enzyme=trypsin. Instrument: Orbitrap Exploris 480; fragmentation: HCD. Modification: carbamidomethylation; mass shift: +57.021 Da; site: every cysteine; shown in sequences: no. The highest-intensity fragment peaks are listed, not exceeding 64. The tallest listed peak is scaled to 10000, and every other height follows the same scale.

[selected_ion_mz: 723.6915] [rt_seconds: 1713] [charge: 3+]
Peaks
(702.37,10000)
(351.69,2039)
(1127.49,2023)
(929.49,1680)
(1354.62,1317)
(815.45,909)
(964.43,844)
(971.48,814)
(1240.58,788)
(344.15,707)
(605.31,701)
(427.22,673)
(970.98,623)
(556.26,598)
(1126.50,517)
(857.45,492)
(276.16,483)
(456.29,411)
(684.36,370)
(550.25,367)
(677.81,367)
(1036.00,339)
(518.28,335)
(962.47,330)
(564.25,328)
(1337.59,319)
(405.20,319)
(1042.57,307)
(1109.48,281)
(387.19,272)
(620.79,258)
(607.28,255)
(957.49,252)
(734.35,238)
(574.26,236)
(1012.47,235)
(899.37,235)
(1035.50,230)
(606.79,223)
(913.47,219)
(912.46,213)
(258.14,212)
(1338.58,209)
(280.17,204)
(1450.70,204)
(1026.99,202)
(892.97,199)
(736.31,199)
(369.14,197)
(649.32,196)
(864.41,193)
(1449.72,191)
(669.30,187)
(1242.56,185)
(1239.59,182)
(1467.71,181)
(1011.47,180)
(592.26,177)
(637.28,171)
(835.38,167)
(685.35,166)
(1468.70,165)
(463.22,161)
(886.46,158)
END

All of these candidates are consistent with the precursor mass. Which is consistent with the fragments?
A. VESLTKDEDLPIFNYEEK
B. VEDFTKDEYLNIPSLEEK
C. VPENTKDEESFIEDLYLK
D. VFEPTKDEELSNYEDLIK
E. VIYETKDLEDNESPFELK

Choice B (VEDFTKDEYLNIPSLEEK).

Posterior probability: 0.99
Annotation:
| m/z | ion |
|---|---|
| 258.14 | y2-H2O |
| 276.16 | y2 |
| 344.15 | b3 |
| 351.69 | y6(2+) |
| 387.19 | y3-H2O |
| 405.20 | y3 |
| 427.22 | internal PSLE |
| 518.28 | y4 |
| 556.26 | internal PSLEE |
| 564.25 | b9(2+) |
| 592.26 | b5 |
| 605.31 | y5 |
| 620.79 | b10(2+) |
| 669.30 | b11-NH3(2+) |
| 677.81 | b11(2+) |
| 684.36 | y6-H2O |
| 702.37 | y6 |
| 734.35 | b12(2+) |
| 815.45 | y7 |
| 835.38 | b7 |
| 912.46 | y8-NH3 |
| 913.47 | y15(2+) |
| 929.49 | y8 |
| 962.47 | y16-NH3(2+) |
| 964.43 | b8 |
| 970.98 | y16(2+) |
| 971.48 | y16(2+)+i |
| 1026.99 | y17-NH3(2+) |
| 1035.50 | y17(2+) |
| 1036.00 | y17(2+)+i |
| 1042.57 | y9 |
| 1109.48 | b9-H2O |
| 1127.49 | b9 |
| 1240.58 | b10 |
| 1337.59 | b11-NH3 |
| 1354.62 | b11 |
| 1449.72 | y12 |
| 1467.71 | b12 |